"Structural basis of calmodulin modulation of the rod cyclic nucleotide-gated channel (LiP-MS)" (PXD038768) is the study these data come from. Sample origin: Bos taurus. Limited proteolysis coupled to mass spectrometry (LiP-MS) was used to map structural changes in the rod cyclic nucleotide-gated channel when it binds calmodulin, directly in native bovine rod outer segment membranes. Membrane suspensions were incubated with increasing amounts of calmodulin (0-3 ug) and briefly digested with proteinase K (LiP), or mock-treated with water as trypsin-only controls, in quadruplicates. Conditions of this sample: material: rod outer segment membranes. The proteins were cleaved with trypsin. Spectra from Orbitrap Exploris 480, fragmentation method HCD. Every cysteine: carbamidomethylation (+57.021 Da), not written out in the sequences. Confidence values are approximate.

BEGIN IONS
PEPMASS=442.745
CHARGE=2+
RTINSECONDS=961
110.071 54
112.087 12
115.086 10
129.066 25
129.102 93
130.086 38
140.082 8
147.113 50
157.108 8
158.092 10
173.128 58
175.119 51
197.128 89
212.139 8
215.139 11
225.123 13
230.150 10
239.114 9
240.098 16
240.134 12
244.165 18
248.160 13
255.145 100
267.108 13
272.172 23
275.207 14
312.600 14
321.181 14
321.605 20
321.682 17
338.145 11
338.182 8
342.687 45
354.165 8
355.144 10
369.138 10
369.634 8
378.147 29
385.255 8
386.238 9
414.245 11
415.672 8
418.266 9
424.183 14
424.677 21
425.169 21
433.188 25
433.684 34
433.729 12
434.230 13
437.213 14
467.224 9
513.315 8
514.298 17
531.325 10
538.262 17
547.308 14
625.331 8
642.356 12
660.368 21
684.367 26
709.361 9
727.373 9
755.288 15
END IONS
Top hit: SIHEAVTK - near certain
Explained intensity: 36%
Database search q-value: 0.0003
Source protein: Aspartate aminotransferase, cytoplasmic (GOT1, P33097)
Measured neutral mass: 883.475 Da
Ions assigned: 147.11 = y1+ | 248.16 = y2+ | 418.27 = y4+ | 547.31 = y5+ | 684.37 = y6+ | 342.69 = y6++ | 338.18 = b3+ | 467.22 = b4+ | 538.26 = b5+ | 129.10 = y1-H2O+ | 130.09 = y1-NH3+ | 230.15 = y2-H2O+ | 173.13 = a2+ | 434.23 = precursor-NH3++ | 338.15 = int HEA | 437.21 = int HEAV | 110.07 = H immonium